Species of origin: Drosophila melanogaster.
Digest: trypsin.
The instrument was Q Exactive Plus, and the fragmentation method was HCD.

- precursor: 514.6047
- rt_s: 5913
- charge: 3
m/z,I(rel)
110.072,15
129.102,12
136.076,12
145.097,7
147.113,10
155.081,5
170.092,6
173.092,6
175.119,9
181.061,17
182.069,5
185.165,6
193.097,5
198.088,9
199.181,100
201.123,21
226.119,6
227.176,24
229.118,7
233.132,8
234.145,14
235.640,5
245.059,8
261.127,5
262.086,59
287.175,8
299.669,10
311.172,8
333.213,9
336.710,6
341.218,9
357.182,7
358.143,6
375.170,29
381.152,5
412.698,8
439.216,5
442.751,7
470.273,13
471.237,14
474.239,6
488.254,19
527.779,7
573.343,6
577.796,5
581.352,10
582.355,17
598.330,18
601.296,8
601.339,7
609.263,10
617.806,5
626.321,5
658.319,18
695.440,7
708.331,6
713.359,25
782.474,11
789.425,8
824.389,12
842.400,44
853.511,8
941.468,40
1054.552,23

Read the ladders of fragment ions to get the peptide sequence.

In neutral form, the 3+ precursor at m/z 514.6047 has a mass of 1540.792 Da.

Take water plus a proton (19.018) as the start and read the y series from the C-terminus:
y1 147.113: +128.095 = K
y2 234.145: +87.032 = S
y3 333.213: +99.068 = V
y4 470.273: +137.060 = H
y(n) 598.330: +128.057 = a gap that could be Q, or A + G
y(n) 713.359: +115.029 = D
y(n) 842.400: +129.041 = E
y(n) 941.468: +99.068 = V
y(n) 1054.552: +113.084 = L/I
Subtracting the last y ion from MH+: 487.25 = a gap (residues unknown)

With a proton (1.007) as the starting point, the b ladder from the N-terminus reads:
b2 227.176: +226.169 = maybe L/I + L/I
b3 341.218: +114.042 = N
b4 488.254: +147.036 = M(+15.99)
b5 601.339: +113.085 = L/I

The steps fix <gap 226.169>NM(ox)LVED<gap 128.057>HVSK, where a mass stands for residues that they leave open. Each L may be isoleucine.

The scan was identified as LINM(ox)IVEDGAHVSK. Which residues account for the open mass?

- LI: calculated 226.168, observed 226.169
- GA: calculated 128.059, observed 128.057
The whole peptide comes to 1540.792 Da, against 1540.792 measured.

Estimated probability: 99%
Identified fragments: H immonium 110.072; y1-H2O 129.102; y1 147.113; a2 199.181; int VE-CO 201.123; b2 227.176; int VE 229.118; int M(ox)I-CO 233.132; y2 234.145; y4^2 235.640; int M(ox)I 261.127; int NM(ox) 262.086; y6^2 299.669; y3 333.213; b3 341.218; y7^2 357.182; int INM(ox) 375.170; int DGAH 381.152; y8-H2O^2 412.698; y12^3 439.216; y4 470.273; y9^2 471.237; int NM(ox)IV 474.239; b4 488.254; y10^2 527.779; a5 573.343; y6 598.330; y11^2 601.296; b5 601.339; y12-CH4SO^2 626.321; y12^2 658.319; y7 713.359; y8-H2O 824.389; y8 842.400; y9 941.468; y10 1054.552